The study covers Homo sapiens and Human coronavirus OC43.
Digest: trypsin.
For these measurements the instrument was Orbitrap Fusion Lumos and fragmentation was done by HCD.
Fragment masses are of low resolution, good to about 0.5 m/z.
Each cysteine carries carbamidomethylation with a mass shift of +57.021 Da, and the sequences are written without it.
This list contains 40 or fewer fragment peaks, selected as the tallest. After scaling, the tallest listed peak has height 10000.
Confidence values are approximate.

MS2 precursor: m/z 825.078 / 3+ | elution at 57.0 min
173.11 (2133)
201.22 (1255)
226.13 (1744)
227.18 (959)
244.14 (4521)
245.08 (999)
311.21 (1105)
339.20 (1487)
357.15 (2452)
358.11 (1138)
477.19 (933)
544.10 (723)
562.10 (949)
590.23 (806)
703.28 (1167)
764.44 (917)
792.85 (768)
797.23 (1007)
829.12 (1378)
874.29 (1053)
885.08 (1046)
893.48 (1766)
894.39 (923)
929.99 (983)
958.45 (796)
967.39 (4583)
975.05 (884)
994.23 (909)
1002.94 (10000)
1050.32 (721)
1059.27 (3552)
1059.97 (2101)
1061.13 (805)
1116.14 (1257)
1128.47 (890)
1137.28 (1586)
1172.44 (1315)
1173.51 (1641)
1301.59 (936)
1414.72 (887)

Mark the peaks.
1414.72 y(11) | 764.44 y(12) 2+ +I | 829.12 y(13) 2+ +E | 893.48 y(14) 2+ +E | 967.39 y(15) 2+ +F | 1002.94 y(16) 2+ +A | 1059.27 y(17) 2+ +I | 244.14 b(2) +EN | 357.15 b(3) +I | 226.13 b(2)-H2O | 339.20 b(3)-H2O | 1301.59 y(10) or b(11)

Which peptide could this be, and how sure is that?
ENIIAFEEIIEPYRLHEDDK
Certainty: almost certain, 99%